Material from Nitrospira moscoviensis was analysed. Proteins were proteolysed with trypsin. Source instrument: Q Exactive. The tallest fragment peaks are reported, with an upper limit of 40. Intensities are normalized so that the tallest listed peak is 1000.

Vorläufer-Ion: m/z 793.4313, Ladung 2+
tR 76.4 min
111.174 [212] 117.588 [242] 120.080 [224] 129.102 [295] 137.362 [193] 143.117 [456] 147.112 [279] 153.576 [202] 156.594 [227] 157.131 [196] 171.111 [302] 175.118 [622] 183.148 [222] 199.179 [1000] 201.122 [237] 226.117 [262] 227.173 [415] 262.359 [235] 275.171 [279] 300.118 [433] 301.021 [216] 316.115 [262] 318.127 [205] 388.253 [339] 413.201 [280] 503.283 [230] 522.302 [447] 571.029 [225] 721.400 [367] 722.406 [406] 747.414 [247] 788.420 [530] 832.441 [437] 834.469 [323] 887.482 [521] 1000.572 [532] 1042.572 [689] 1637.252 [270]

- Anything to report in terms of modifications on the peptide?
  None.

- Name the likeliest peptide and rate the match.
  {"LLSETPLTLDDLGAK": "99%"}

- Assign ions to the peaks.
  199.179 a2, 1042.572 y10, 832.441 y8, 300.118 internal SET-18, 227.173 b2, 388.253 y4, 129.102 y1-18, 275.171 y3, 147.112 y1, 201.122 y2-17, 503.283 y5, 318.127 internal SET

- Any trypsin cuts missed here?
  No site was missed.

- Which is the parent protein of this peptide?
  RNA polymerase sigma factor (rpoH, A0A0K2G9U6), residues 285 to 299.